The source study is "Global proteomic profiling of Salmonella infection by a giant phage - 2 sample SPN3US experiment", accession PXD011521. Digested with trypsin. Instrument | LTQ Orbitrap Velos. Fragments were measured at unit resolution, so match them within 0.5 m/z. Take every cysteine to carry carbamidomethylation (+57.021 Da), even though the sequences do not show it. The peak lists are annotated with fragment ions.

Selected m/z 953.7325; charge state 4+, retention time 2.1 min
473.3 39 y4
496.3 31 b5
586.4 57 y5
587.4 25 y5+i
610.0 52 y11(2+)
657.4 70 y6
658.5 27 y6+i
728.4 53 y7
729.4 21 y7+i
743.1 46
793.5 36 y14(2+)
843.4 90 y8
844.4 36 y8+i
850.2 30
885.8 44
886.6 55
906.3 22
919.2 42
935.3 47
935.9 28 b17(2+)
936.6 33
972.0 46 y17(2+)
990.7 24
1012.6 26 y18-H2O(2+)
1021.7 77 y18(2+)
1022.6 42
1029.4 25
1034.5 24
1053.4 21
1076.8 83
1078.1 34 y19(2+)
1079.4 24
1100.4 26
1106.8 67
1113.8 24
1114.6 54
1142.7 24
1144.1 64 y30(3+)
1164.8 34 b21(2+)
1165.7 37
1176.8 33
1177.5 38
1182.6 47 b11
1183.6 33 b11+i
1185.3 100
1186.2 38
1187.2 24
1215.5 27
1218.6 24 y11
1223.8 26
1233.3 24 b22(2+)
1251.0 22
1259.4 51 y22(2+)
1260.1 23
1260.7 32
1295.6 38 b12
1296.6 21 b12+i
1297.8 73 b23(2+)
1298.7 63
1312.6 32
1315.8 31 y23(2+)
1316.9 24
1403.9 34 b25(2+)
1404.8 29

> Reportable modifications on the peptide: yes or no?
No, there is none to report.

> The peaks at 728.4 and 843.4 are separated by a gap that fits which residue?
Here the gap is 115.0, a match for aspartate (D) with its residue mass of 115.0.

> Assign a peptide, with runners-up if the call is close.
AVIVLDENDNVIFSQLVDEITHEPDYDAALNVLK
How sure: 0.99